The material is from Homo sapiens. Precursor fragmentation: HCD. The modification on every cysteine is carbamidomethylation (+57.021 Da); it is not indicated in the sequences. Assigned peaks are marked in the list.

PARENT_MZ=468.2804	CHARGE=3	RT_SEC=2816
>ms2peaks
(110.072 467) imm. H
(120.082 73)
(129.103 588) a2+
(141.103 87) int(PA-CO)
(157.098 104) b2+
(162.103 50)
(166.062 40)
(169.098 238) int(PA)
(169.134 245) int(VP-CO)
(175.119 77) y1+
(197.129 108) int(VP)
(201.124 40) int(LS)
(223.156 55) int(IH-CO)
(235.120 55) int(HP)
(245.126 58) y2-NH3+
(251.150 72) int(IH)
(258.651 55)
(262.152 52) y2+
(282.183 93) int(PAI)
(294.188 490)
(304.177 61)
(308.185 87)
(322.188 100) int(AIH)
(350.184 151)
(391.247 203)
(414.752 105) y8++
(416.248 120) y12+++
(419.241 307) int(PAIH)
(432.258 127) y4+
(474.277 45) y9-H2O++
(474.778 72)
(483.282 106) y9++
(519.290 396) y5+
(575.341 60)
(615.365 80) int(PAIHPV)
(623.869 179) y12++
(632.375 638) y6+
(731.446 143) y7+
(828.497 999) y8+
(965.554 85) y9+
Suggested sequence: GVPAIHPVLSGLSR
Est. probability: 0.99
Alternatives: none in contention
Modifications: none
Calculated monoisotopic mass: 1401.8092 Da
Error: +7.2 ppm
Intensity explained: 81%
Bonds covered: 9 of 13
Measured neutral mass: 1401.819 Da
Residues whose order the peaks leave open: G1-V2, P3-I5, G11-L12